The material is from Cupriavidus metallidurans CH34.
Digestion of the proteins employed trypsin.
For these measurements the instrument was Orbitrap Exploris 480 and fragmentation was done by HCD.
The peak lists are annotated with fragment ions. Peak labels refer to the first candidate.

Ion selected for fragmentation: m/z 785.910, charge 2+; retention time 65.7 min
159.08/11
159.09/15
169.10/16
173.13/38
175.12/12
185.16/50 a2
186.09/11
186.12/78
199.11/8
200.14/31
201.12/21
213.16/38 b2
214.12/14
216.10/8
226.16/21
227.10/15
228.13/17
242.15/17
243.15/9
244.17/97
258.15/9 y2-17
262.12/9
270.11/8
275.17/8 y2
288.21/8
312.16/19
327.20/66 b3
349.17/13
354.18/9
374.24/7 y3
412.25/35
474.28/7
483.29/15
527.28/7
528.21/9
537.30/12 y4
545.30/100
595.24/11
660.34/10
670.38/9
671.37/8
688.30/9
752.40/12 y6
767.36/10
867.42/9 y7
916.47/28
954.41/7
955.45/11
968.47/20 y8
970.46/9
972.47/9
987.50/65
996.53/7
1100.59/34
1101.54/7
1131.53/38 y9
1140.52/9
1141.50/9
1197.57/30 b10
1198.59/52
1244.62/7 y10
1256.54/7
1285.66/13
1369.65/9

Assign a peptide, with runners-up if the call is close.
IVNIYTDSQYVQK
P(correct): 0.99

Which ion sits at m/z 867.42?
For m/z 867.42, the assignment is y7: the last 7 residues (DSQYVQK), charge 1+.

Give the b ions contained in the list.
b2, b3 and b10.

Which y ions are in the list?
y2, y3, y4, y6, y7, y8, y9 and y10.